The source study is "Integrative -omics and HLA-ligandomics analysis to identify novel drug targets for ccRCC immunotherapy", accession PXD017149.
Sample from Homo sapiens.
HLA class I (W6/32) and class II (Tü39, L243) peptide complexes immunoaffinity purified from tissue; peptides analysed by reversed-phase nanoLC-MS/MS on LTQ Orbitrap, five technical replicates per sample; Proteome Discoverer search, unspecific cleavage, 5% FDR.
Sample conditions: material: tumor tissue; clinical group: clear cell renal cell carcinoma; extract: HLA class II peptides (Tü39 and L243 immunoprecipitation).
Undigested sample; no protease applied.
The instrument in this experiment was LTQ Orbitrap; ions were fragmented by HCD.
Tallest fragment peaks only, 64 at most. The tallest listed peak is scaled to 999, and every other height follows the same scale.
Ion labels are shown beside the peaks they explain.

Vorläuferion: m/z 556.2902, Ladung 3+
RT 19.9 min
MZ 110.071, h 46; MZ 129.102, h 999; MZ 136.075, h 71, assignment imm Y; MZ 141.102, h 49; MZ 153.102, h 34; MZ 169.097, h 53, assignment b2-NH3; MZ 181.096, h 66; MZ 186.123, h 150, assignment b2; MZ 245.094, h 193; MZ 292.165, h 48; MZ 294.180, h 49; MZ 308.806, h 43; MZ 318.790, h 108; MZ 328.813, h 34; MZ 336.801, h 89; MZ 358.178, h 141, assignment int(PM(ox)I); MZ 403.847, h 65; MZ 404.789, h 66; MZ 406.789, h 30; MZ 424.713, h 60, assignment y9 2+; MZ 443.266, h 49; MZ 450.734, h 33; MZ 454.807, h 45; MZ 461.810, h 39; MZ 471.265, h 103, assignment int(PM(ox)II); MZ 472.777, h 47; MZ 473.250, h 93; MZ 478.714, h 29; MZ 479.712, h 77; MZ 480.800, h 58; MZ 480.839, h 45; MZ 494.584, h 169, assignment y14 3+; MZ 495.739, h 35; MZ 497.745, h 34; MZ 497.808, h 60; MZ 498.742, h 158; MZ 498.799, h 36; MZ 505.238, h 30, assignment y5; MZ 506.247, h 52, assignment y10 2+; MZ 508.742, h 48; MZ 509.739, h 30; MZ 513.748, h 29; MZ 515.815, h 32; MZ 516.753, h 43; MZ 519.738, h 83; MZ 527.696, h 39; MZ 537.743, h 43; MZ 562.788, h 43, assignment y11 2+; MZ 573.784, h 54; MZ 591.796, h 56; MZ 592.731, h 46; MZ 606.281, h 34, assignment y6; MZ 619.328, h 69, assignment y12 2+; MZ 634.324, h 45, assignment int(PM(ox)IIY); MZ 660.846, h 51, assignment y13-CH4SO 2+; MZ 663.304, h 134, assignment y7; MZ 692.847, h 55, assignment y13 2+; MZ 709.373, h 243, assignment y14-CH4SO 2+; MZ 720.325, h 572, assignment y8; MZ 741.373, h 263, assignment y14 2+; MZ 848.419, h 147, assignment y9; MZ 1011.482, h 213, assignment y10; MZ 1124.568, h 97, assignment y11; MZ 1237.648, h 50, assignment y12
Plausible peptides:
1) GKPM(ox)IIYKGGTSREGG, confident, 99%
Molecular formula: C71H119N21O23S
Calculated monoisotopic mass: 1665.8508 Da
Share of listed intensity explained: 47%
Bond coverage: 10 of 15
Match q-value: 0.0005
Observed mass: 1665.849 Da
Order taken from the database: G1-K2, S12-G16